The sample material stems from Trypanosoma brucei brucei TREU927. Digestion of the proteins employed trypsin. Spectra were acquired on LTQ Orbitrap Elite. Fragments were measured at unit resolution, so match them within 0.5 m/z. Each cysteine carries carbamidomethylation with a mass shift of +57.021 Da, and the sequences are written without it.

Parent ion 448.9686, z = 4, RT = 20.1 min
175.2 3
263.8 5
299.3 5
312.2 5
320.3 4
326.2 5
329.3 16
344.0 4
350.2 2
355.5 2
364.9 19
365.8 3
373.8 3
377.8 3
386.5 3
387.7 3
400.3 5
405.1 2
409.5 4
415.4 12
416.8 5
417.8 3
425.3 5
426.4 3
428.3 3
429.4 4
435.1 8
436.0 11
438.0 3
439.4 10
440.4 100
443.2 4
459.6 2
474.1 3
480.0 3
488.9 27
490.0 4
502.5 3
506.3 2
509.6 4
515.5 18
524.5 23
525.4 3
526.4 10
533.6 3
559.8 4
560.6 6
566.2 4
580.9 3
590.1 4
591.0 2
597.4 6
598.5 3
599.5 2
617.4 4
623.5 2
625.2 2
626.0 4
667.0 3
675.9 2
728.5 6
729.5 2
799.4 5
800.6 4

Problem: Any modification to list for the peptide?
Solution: None.

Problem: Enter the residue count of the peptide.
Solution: Number of residues: 16.

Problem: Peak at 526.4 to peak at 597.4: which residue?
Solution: The step is 71.0; alanine (A) has residue mass 71.0 and matches it.

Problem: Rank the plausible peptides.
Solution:
#1 EHHVGDAAFTMATLHR	firm, 99%

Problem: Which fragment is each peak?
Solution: 175.2: y1+; 312.2: y2+; 526.4: y4+; 597.4: y5+; 415.4: y7++; 488.9: y8++; 515.5: y9-H2O++; 329.3: b6-H2O++; 364.9: y6++ or b7-H2O++; 524.5: y9++ or b10-H2O++; 598.5: y5+ M+1

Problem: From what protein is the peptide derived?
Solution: C2 domain-containing protein (Tb04.29M18.770, Q583I5), residues 812 to 827.

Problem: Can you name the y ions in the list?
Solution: y1, y2, y4, y5, y7 and y8.